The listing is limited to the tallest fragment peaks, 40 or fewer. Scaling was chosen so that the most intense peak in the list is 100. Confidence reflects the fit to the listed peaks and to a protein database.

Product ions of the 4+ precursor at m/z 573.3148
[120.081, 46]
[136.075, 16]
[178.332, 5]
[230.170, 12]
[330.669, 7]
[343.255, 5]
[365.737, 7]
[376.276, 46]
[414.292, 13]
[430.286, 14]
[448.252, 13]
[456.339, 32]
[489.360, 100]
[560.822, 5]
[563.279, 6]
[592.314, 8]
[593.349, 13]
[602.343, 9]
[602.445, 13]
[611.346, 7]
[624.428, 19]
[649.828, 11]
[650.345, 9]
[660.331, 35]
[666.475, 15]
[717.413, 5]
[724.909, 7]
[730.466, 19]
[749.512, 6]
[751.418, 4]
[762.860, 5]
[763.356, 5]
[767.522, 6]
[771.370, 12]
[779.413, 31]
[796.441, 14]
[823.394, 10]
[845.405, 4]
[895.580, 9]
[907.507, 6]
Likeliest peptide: SIYGEK(tmt)FEDENFILK(tmt)
Posterior probability: 99%
Runners-up: none
Precursor mass error: +0.1 ppm | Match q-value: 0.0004 | Protein match: Peptidyl-prolyl cis-trans isomerase A (PPIA, P62937) | Location: 77-91 | Observed mass: 2289.230 Da | Order taken from the database: S1-K6, F7-E8, E10-N11
Peak labels: 120.081: immonium F, 136.075: immonium Y, 230.170: cleaved tag, 376.276: y1, 489.360: y2, 592.314: b8++, 602.445: y3, 649.828: b9++, 749.512: y4, 762.860: b11-NH3++, 763.356: b11-NH3++ iso1, 771.370: b11++, 907.507: b6

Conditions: In terms of species, the sample is from Homo sapiens. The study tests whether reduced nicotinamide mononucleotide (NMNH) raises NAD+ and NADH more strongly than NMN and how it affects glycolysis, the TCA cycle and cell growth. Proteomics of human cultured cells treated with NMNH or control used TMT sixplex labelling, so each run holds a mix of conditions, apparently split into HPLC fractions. Digest: trypsin. The fragmentation method was HCD, and the measurements were made on Orbitrap Fusion Lumos.